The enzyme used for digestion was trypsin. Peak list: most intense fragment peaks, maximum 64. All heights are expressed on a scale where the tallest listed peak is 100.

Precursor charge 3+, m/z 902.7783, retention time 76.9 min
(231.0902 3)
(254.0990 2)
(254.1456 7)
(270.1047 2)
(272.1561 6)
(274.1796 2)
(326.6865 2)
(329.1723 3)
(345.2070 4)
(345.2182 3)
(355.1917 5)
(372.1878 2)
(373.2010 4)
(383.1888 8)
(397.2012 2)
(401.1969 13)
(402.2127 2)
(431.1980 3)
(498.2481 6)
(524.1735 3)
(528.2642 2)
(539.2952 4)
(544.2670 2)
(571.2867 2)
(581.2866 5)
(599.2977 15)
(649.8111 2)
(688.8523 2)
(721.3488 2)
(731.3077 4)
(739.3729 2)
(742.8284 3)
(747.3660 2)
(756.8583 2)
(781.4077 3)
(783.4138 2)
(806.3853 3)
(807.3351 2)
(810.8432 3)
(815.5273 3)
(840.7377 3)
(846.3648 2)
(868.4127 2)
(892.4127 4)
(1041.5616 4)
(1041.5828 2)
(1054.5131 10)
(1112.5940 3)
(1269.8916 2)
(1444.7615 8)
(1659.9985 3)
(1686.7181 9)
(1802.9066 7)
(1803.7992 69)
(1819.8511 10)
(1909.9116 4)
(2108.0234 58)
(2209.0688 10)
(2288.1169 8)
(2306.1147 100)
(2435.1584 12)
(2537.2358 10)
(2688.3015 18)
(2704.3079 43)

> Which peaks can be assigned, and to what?
254.1456 b3-H2O | 272.1561 b3 | 326.6865 y5++ | 345.2182 y3 | 383.1888 b4-H2O | 401.1969 b4 | 498.2481 b5 | 539.2952 y4 | 581.2866 b6-H2O | 599.2977 b6 | 781.4077 y6 | 1041.5828 y8 | 1054.5131 y18++ | 1112.5940 y9 | 1444.7615 y12 | 1909.9116 y16 | 2108.0234 y18 | 2209.0688 y19 | 2288.1169 y20-H2O | 2306.1147 y20 | 2435.1584 y21

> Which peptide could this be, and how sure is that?
1. GITEPTPTFSAC(cam)FGQAFLELH(cam)PTK - fairly high, 90%

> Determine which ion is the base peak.
The annotation at m/z 2306.1147 is y20, which stands for the last 20 residues (PTPTFSACFGQAFLELHPTK), charge 1+.

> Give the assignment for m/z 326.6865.
The peak at m/z 326.6865 is assigned to y5++, which represents the last 5 residues (LHPTK), charge 2+.

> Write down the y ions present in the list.
y3, y4, y5, y6, y8, y9, y12, y16, y18, y19, y20 and y21.